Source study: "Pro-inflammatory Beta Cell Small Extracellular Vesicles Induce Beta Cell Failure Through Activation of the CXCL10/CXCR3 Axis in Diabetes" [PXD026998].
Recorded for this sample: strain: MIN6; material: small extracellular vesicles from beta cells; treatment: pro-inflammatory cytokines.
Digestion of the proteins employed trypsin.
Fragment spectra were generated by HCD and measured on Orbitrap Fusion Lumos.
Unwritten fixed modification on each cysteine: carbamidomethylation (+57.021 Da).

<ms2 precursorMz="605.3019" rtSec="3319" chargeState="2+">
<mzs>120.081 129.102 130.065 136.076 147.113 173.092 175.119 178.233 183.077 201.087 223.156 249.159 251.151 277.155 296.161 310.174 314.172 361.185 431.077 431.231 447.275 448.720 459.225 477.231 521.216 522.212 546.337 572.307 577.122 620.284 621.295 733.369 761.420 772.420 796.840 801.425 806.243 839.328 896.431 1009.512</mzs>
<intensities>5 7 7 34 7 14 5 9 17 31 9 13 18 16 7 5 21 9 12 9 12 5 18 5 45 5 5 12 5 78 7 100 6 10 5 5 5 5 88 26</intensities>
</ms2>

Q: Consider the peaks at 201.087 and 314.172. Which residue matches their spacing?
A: It works out to 113.085, which fits leucine or isoleucine (L/I) (residue mass 113.084).

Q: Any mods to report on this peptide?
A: No reportable modification.

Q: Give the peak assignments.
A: 175.119 = y1 +R | 361.185 = y3 +GE | 521.216 = y4 +C | 620.284 = y5 +V | 733.369 = y6 +L | 896.431 = y7 +Y | 448.720 = y7++ | 1009.512 = y8 +L | 201.087 = b2 +EA | 314.172 = b3 +L | 477.231 = b4 +Y | 183.077 = b2-H2O | 296.161 = b3-H2O | 459.225 = b4-H2O | 572.307 = b5-H2O | 173.092 = a2 | 249.159 = internal LY-CO | 277.155 = internal LY | 136.076 = Imm-Y

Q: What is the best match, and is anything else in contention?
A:
1. EALYLVCGER - 99%

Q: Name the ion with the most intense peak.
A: The peak at m/z 733.369 belongs to y6, i.e. the last 6 residues (LVCGER), charge 1+.